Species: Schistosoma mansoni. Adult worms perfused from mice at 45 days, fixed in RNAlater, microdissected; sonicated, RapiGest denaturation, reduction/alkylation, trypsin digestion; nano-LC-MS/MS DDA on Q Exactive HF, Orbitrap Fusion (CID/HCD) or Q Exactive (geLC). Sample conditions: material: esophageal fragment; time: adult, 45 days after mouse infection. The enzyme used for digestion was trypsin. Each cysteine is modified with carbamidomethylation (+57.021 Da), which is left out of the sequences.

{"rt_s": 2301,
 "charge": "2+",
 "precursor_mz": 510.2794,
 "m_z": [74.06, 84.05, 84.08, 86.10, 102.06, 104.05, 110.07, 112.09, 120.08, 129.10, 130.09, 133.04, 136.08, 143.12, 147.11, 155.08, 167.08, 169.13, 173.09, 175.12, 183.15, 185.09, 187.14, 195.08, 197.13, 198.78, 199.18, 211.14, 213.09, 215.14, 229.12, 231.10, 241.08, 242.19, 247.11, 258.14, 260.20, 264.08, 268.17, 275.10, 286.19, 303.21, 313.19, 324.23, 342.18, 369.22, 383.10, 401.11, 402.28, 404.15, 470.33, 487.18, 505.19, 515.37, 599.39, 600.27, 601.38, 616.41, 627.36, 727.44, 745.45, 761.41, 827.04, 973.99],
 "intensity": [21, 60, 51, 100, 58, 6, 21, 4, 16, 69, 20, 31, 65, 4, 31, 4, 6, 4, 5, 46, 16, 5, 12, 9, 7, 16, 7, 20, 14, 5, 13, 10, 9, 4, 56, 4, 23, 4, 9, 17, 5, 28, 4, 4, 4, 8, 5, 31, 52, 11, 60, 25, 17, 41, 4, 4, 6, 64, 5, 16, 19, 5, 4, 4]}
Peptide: [Gln->pyro-Glu]-QYETLVKR
Confidence: 0.99
Chemical formula: C46H74N12O14
Bonds covered: 6 of 7
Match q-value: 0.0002
Stretches of unproven order: Q1-Y2
Fragment matches:
ion	m/z
T immonium	74.06
a1	84.05
K-NH3 immonium	84.08
L/I immonium	86.10
E immonium	102.06
R-NH3 immonium	112.09
Y immonium	136.08
y1	175.12
TL-CO internal	187.14
TL-H2O internal	197.13
ET-H2O internal	213.09
TL internal	215.14
ET internal	231.10
a2	247.11
b2	275.10
y2-NH3	286.19
y2	303.21
y3	402.28
b3	404.15
b4-H2O	487.18
b4	505.19
y4	515.37
y5-NH3	599.39
b5-H2O	600.27
y5	616.41
y6-H2O	727.44
y6	745.45